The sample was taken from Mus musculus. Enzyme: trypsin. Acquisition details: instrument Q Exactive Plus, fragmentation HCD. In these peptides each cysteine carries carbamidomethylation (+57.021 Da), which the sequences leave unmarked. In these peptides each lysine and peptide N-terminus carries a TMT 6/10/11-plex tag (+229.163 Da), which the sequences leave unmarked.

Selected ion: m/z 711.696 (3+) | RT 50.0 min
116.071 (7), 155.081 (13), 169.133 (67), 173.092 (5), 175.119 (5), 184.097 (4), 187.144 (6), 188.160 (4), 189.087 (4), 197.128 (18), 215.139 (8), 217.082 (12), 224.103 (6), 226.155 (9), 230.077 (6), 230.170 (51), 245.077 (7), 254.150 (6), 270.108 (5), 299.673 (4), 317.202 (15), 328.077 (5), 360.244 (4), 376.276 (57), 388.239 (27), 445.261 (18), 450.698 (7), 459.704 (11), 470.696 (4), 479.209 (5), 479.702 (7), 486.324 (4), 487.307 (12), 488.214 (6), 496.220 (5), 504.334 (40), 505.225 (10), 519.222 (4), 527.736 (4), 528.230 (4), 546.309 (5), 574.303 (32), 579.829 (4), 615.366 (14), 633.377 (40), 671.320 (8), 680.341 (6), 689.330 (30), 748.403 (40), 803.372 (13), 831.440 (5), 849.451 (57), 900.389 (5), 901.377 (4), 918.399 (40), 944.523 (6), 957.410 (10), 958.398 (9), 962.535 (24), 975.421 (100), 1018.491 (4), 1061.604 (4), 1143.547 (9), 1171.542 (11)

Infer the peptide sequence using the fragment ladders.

The precursor has m/z 711.696 and charge 3+, which gives a neutral mass of 2132.066 Da.

The y series is read from the C-terminus and starts from water plus a proton (19.018):
y1 376.276: +357.258 = K(+229.16)
y2 504.334: +128.058 = Q
y3 633.377: +129.043 = E
y4 748.403: +115.026 = D
y5 849.451: +101.048 = T
y6 962.535: +113.084 = L/I
y7 1061.604: +99.069 = V
The last y ion falls 1071.47 short of MH+, which corresponds to a gap, not read here

From the N-terminus, the b series, with one proton (1.007) as its origin:
b1 317.202: +316.195 = S with the terminal +229.16
b2 388.239: +71.037 = A
b3 445.261: +57.022 = G
b4 574.303: +129.042 = E
b5 689.330: +115.027 = D
b6 803.372: +114.042 = N
b7 918.399: +115.027 = D
b8 975.421: +57.022 = G
b10 1171.542: +196.121 = a gap (could be P + V, in either order)

Across the two ladders, b 975.421 to the complement of y 1061.604: 97.06 = P

Match = SAGEDNDGPVLTDEQK, mass (calc.) = 2132.064 Da. Telling L from I takes more than these masses.

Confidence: 0.99
Fragment assignments:
internal GP	155.081
internal PV-CO	169.133
internal LT-CO	187.144
internal TD-CO	189.087
internal PV	197.128
internal LT	215.139
internal TD	217.082
internal DN	230.077
whole tag	230.170
internal ED	245.077
internal GPV	254.150
internal DGP	270.108
b1	317.202
a2	360.244
y1	376.276
b2	388.239
b3	445.261
y2-H2O	486.324
y2-NH3	487.307
y2	504.334
a4	546.309
b4	574.303
y8++	579.829
y3-H2O	615.366
y3	633.377
b5-H2O	671.320
b5	689.330
y4	748.403
b6	803.372
y5-H2O	831.440
y5	849.451
b7-H2O	900.389
b7-NH3	901.377
b7	918.399
y6-H2O	944.523
b8-H2O	957.410
b8-NH3	958.398
y6	962.535
b8	975.421
y7	1061.604
a10	1143.547
b10	1171.542